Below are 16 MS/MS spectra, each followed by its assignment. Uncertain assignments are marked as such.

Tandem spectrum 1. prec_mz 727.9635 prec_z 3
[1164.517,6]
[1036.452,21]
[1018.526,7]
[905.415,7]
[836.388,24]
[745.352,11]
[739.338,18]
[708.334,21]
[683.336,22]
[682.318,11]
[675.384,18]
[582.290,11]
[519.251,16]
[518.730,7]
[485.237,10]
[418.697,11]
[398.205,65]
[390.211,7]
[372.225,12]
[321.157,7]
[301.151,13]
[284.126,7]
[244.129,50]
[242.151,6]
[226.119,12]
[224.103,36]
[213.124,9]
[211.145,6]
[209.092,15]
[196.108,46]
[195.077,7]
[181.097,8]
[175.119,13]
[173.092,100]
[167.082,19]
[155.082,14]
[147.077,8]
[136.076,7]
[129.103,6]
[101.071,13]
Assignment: not identified

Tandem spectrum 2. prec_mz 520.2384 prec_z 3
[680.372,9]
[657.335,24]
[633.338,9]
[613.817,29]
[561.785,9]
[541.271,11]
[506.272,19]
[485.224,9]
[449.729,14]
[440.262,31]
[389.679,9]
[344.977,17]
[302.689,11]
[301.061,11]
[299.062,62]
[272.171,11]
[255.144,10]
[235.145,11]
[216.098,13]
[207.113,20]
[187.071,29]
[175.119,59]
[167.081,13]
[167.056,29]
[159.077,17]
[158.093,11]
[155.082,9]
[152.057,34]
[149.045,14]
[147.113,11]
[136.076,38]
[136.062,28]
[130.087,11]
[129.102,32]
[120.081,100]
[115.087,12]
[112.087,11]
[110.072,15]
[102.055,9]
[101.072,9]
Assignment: FSSQLSNRPS[Phospho]AER
Estimated confidence: 0.80
Next best: FSSQLS[Phospho]NRPSAER 0.20
The peaks do not settle the modification site.
Ions assigned (best match): immonium Q 101.072; immonium E 102.055; immonium R-NH3 112.087; immonium F 120.081; y1-NH3 158.093; y1 175.119; a2 207.113; y6-NH3(2+) 389.679; y8-H3PO4(2+) 449.729; y9-H3PO4(2+) 506.272; y5-H3PO4 541.271; y11-H3PO4(2+) 613.817; y12-H3PO4(2+) 657.335

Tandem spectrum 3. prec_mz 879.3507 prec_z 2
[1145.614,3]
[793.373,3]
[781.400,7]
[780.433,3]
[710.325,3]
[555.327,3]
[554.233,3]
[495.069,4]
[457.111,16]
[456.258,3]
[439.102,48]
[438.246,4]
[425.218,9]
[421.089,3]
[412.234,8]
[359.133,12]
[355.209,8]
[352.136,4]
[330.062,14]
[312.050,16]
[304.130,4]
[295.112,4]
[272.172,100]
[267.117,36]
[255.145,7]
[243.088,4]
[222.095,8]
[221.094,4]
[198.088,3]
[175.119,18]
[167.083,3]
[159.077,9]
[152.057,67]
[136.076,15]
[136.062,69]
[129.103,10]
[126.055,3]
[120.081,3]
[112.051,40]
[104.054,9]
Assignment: MYGT[Phospho]GTGAQTGVTT[Phospho]PR
Estimated confidence: 0.45
Next best: MYGTGTGAQT[Phospho]GVTT[Phospho]PR 0.25; MYGTGT[Phospho]GAQTGVTT[Phospho]PR 0.25
The peaks do not settle the modification site.
Ions assigned (best match): immonium M 104.054; immonium Y 136.076; y1 175.119; y2-NH3 255.145; a2 267.117; y2 272.172; b2 295.112; b3 352.136; y3-H3PO4 355.209; y4-H3PO4 456.258; y4 554.233; y5-H3PO4 555.327; y6 710.325

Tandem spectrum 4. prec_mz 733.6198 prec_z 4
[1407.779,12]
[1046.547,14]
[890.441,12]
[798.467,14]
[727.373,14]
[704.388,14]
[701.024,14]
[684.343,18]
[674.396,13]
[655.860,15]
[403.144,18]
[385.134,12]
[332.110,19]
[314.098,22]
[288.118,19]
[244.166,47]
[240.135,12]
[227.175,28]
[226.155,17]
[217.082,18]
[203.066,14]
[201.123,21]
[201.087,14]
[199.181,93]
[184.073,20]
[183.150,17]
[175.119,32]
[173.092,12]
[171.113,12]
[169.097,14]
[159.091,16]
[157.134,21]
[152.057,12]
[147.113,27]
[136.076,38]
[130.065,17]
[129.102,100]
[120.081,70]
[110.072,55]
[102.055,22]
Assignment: not identified

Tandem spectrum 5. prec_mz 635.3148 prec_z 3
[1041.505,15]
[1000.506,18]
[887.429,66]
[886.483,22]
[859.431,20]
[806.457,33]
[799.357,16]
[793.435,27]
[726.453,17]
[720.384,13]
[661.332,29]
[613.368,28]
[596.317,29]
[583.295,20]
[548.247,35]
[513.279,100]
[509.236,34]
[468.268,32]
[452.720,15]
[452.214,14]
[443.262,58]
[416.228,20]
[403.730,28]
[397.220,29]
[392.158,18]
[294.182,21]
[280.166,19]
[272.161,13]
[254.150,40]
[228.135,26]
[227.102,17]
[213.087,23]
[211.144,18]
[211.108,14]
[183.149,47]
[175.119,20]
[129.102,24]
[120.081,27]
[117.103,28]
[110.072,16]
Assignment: no reliable match

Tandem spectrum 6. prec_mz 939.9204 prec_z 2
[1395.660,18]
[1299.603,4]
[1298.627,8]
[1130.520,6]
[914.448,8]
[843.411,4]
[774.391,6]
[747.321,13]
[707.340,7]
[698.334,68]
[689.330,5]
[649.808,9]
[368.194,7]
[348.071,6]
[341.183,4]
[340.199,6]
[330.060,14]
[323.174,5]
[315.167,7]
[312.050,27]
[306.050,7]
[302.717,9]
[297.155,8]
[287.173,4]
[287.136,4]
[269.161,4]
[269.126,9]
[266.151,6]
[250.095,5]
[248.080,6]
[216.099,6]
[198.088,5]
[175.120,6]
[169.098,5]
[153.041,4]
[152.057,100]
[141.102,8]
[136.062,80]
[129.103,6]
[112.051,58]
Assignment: unknown

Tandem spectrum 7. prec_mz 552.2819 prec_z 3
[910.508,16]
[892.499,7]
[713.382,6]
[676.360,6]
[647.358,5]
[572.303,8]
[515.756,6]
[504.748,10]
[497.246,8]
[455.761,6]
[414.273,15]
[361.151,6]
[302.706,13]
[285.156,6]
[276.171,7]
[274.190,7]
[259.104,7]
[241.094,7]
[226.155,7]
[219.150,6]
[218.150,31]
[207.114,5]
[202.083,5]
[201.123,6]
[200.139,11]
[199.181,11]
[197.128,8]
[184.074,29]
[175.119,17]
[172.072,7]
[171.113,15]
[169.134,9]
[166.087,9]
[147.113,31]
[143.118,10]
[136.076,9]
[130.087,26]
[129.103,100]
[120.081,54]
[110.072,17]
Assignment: no confident match

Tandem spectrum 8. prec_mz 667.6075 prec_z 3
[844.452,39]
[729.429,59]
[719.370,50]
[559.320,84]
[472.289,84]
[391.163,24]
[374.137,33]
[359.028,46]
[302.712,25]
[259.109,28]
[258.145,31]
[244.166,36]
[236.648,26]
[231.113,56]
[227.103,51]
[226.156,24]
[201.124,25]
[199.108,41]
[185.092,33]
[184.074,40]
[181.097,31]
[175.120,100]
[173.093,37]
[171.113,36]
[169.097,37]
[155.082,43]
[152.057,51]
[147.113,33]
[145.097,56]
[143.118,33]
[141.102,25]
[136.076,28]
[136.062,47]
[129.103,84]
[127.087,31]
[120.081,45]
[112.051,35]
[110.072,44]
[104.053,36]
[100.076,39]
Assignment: unassigned

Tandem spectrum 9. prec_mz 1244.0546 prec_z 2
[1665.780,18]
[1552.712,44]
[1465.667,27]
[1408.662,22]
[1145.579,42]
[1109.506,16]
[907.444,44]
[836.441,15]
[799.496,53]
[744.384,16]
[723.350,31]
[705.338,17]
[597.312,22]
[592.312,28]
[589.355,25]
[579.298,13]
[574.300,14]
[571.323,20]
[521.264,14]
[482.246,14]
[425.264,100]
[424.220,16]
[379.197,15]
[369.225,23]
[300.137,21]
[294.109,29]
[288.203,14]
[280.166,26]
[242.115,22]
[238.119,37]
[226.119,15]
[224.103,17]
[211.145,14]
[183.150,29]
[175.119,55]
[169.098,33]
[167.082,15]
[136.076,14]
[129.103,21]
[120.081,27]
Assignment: not identified

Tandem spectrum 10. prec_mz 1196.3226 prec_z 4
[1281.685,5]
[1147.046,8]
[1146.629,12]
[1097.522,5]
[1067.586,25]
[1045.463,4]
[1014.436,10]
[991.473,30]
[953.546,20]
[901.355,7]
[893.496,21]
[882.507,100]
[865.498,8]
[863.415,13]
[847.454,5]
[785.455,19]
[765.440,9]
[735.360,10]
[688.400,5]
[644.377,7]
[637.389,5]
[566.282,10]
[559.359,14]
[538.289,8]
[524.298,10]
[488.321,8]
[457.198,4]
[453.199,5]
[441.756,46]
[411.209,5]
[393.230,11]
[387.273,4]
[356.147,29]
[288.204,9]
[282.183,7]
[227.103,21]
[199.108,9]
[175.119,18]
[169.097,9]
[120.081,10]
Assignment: no reliable match

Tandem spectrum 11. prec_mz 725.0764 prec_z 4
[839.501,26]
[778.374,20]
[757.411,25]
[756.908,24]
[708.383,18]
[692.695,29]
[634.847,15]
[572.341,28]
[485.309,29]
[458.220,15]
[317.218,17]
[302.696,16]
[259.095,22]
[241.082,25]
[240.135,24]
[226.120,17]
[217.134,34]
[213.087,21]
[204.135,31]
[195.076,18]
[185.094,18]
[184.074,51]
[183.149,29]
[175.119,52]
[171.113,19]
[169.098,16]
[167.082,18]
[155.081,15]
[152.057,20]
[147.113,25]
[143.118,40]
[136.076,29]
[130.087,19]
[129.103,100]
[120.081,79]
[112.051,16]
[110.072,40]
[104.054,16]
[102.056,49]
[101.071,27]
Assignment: no confident match

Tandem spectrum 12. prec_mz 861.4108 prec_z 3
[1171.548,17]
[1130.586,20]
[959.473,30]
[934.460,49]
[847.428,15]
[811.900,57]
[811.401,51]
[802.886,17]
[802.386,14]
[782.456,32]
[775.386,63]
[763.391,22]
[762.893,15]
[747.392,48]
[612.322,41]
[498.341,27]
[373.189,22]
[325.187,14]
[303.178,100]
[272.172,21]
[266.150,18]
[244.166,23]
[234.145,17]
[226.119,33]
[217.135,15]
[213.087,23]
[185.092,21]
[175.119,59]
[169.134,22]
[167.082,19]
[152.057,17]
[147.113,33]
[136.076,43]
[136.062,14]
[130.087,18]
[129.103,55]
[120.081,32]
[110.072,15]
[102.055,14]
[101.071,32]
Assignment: no peptide assigned

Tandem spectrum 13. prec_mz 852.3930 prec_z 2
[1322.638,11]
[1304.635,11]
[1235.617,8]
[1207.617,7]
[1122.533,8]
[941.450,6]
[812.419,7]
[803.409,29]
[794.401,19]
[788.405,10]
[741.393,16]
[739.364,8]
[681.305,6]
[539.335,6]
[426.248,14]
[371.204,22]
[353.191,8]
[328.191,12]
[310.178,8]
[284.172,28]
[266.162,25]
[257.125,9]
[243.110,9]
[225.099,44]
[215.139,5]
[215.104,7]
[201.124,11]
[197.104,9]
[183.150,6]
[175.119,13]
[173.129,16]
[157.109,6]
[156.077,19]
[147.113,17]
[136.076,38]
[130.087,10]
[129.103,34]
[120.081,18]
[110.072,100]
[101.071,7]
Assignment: RISS[Phospho]ISDMSYLSHK
Estimated confidence: 0.50
Next best: RIS[Phospho]SISDMSYLSHK 0.25; RISSIS[Phospho]DMSYLSHK 0.20
The peaks do not settle the modification site.
Ions assigned (best match): immonium H 110.072; y1-H2O 129.103; y1-NH3 130.087; immonium Y 136.076; y1 147.113; int IS-CO 173.129; int SH-CO 197.104; int IS 201.124; int SH 225.099; y2-H2O 266.162; y2 284.172; y3-H2O 353.191; y3 371.204; b4-H3PO4 426.248; b5-H3PO4 539.335; b7-H3PO4 741.393; precursor-H3PO4(2+) 803.409; b10-H3PO4 1122.533; b11-H3PO4 1235.617; b12-H3PO4 1322.638

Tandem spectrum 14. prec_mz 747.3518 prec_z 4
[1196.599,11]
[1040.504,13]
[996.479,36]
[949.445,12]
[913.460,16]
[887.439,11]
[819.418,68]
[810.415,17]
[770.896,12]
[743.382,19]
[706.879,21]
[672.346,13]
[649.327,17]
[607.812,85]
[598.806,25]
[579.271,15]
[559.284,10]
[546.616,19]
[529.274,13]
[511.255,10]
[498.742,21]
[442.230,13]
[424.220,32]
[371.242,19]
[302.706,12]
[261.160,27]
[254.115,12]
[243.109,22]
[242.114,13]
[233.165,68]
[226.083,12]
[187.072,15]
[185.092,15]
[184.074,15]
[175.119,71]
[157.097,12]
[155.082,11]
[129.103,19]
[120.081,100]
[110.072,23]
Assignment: unassigned

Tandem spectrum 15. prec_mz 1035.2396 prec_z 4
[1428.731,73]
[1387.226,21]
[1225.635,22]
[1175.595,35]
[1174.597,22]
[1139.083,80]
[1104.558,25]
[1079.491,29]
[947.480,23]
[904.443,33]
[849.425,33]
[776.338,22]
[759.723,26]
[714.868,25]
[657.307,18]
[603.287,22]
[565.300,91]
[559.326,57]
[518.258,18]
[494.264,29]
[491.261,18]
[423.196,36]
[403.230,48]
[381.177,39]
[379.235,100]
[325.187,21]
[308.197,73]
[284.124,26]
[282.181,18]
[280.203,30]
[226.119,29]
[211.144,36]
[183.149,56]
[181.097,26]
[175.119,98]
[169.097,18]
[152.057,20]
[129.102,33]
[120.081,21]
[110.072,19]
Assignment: unassigned

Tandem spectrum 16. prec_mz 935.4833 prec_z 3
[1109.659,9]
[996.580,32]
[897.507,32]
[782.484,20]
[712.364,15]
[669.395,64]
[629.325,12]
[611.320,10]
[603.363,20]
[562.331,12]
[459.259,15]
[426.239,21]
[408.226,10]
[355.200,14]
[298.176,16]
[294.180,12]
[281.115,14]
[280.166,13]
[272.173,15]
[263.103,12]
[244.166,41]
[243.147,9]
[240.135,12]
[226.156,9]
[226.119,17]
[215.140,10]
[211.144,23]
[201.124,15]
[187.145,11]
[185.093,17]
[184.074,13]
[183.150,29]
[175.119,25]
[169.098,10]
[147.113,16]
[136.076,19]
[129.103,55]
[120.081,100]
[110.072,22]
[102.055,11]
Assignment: unknown

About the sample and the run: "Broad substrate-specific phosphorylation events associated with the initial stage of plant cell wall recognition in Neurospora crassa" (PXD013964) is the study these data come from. The biological material was derived from Neurospora crassa. The mass spectrometer was Q Exactive.